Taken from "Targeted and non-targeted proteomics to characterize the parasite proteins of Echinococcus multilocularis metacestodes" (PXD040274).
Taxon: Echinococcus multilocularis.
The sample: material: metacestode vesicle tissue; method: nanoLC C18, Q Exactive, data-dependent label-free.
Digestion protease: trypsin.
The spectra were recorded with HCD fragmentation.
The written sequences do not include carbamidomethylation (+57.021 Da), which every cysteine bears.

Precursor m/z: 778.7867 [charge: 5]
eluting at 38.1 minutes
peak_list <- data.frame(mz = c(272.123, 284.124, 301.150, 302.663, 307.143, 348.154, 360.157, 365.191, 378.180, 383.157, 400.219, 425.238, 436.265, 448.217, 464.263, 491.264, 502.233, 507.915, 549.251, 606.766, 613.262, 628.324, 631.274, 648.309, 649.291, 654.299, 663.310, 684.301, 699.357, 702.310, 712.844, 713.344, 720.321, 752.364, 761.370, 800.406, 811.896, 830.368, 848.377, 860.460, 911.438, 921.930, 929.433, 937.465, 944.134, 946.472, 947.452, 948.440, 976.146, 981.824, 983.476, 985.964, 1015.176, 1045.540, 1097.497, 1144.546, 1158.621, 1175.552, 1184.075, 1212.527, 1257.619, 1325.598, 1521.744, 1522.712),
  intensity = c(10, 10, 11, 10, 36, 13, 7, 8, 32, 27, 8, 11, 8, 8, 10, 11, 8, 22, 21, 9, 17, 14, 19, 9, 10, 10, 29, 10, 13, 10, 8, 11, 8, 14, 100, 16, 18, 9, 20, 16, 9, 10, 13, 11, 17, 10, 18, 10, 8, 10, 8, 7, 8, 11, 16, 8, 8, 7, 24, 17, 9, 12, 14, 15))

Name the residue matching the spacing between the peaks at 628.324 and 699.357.
That is a gap of 71.033, so it matches alanine (A) (residue mass 71.037).

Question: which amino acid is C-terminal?
K = lysine.

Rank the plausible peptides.
#1 EAAEFTAQVIVLNHPGEIGAGYTPVLDCHTAHIACK - 0.99

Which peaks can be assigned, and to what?
307.143 y_2 +CK | 378.180 y_3 +A | 491.264 y_4 +I | 628.324 y_5 +H | 699.357 y_6 +A | 800.406 y_7 +T | 937.465 y_8 +H | 1097.497 y_9 +C | 549.251 y_9(2+) | 1212.527 y_10 +D | 606.766 y_10(2+) | 1325.598 y_11 +L | 663.310 y_11(2+) | 712.844 y_12(2+) +V | 1521.744 y_13 +P | 761.370 y_13(2+) | 507.915 y_13(3+) | 811.896 y_14(2+) +T | 921.930 y_16(2+) +GY | 985.964 y_18(2+) +GA | 1184.075 y_22(2+) | 944.134 y_26(3+) | 981.824 y_27(3+) +I | 272.123 b_3 +EAA | 649.291 b_6 +EFT | 720.321 b_7 +A | 848.377 b_8 +Q | 947.452 b_9 +V | 654.299 y_11-18(2+) | 752.364 y_13-18(2+) | 948.440 y_17-18(2+) | 1175.552 y_22-17(2+) | 383.157 b_4-18 | 631.274 b_6-18 | 702.310 b_7-18 | 830.368 b_8-18 | 929.433 b_9-18 | 284.124 internal PGE | 301.150 internal TAQ | 348.154 internal AEF | 365.191 internal LNH | 400.219 internal TAQV | 425.238 internal PVLD | 448.217 internal FTAQ | 464.263 internal VLNH | 713.344 y_12(2+)+i